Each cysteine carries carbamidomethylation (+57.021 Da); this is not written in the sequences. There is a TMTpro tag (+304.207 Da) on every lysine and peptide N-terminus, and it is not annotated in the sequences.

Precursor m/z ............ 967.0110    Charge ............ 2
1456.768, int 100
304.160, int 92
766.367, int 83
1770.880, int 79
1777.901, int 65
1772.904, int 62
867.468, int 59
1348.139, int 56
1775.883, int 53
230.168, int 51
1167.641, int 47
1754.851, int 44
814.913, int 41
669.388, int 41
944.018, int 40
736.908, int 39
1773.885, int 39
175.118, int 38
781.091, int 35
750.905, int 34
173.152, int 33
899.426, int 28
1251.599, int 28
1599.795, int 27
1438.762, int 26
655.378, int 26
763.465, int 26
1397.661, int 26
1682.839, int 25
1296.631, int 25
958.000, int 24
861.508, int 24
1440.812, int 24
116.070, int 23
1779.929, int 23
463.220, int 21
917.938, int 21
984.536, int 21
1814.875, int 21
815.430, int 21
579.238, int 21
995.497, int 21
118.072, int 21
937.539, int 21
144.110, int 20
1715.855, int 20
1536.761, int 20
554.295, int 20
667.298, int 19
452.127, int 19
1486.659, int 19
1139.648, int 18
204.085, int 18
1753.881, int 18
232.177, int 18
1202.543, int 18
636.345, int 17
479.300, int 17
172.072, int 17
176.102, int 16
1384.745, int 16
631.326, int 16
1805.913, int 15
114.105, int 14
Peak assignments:
1456.768 → y9
304.160 → y2
766.367 → y6
1167.641 → b5
669.388 → b7++
175.118 → y1
750.905 → b8++
1438.762 → y9-H2O
958.000 → precursor-H2O++
463.220 → int(EVAY)
815.430 → b9++
579.238 → y4-NH3
667.298 → y5
1139.648 → a5
Best hit: GDKEEVAYEER
Confidence: almost certain, 99%
Elemental formula: C71[13C]14H135N17[15N]4O29 | Calculated monoisotopic mass: 1932.0086 Da | Matched intensity: 29% | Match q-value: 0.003 | Protein: Heme-binding protein 1 (HEBP1, Q9NRV9) | Species: Homo sapiens | Precursor neutral mass: 1932.007 Da

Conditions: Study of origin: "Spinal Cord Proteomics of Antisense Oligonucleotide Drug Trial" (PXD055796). The sample was prepared from Homo sapiens. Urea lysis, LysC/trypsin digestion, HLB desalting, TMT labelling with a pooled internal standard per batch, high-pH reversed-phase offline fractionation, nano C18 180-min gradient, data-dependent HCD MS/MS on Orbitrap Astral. Experimental condition: run type: fraction series; material: spinal cord tissue; extract: high-pH reversed-phase peptide fraction; fraction: 43. The protease here was trypsin. Tandem mass spectra were obtained on Orbitrap Astral by means of HCD fragmentation.